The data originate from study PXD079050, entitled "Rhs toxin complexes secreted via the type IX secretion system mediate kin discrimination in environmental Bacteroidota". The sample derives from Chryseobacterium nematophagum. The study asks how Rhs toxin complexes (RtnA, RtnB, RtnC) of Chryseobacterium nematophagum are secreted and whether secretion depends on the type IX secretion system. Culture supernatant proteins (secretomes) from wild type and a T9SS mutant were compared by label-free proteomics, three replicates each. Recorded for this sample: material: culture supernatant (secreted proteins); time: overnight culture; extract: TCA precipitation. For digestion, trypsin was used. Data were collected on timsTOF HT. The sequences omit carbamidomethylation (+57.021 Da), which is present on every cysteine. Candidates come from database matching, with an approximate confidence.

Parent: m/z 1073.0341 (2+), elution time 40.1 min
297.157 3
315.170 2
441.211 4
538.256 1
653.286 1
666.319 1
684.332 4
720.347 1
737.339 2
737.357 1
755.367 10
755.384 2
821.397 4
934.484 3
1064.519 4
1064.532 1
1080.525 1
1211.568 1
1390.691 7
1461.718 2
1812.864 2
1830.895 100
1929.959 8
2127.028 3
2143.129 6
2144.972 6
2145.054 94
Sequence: NTVPGSQAPDLMITDSNGSIK
How sure: 90%
Not ruled out: none close
Intensity explained: 92%
Cleavages seen: 8 of 20
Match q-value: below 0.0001
Observed mass: 2144.054 Da
Order not shown by the fragments: N1-T2, P4-Q7, P9-L11, D15-K21
Ions assigned:
y7+	720.347
y8+	821.397
y9+	934.484
y13+	1390.691
y14+	1461.718
y18+	1830.895
y19+	1929.959
b3+	315.170
b7+	684.332
b8+	755.367
b11+	1080.525
b12+	1211.568
y18-H2O+	1812.864
b3-H2O+	297.157
b6-H2O+	538.256
b7-H2O+	666.319
b8-H2O+	737.357
prec-NH3++	1064.519
prec+	2145.054
PGSQA internal	441.211